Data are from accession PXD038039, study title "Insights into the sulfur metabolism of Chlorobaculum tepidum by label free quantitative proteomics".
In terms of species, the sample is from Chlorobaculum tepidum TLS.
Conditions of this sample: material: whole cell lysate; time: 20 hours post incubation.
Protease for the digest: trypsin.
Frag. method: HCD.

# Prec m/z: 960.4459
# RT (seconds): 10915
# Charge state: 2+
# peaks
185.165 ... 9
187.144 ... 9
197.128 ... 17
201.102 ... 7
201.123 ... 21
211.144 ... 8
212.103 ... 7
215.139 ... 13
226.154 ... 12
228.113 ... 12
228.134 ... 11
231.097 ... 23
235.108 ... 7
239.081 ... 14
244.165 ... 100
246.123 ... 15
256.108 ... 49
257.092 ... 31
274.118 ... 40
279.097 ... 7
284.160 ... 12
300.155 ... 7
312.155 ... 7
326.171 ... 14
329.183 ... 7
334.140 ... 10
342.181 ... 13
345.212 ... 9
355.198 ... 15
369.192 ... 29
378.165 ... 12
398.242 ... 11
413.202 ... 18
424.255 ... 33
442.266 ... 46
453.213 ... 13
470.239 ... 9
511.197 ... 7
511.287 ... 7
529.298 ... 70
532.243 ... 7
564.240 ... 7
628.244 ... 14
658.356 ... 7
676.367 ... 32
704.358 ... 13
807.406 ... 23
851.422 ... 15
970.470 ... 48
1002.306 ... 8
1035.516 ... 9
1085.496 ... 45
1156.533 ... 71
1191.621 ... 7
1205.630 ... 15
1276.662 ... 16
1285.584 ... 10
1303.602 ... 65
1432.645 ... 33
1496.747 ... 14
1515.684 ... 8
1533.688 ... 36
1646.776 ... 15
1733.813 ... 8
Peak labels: 244.165 y2; 1156.533 y10; 529.298 y5; 1303.602 y11; 256.108 b2-H2O; 970.470 y8; 442.266 y4; 1085.496 y9; 274.118 b2; 1533.688 y13; 1432.645 y12; 424.255 y4-H2O; 676.367 y6; 369.192 b3-H2O; 807.406 y7; 231.097 int TE; 201.123 int SL; 197.128 int LT-H2O; 246.123 a2; 1646.776 y14; 215.139 int LT; 226.154 y2-H2O; 378.165 int TEF; 334.140 int FAD; 1285.584 y11-H2O; 345.212 y3; 470.239 b4-H2O; 187.144 int LT-CO; 1515.684 y13-H2O; 1733.813 y15; 511.287 y5-H2O; 658.356 y6-H2O; 279.097 int DY; 235.108 int FS
Sequence: WSLTEFADYMFSPTPK
Est. probability: 0.99
Could also be: none
Chemical formula: C91H126N18O26S | Precursor mass error: -2.0 ppm | Explained intensity: 73% | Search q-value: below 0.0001 | From protein: Bacteriochlorophyllide d C-20 methyltransferase (bchU, Q8KGE0) | Residues: 80-95 | Measured neutral mass: 1918.877 Da | Order taken from the database: P15-K16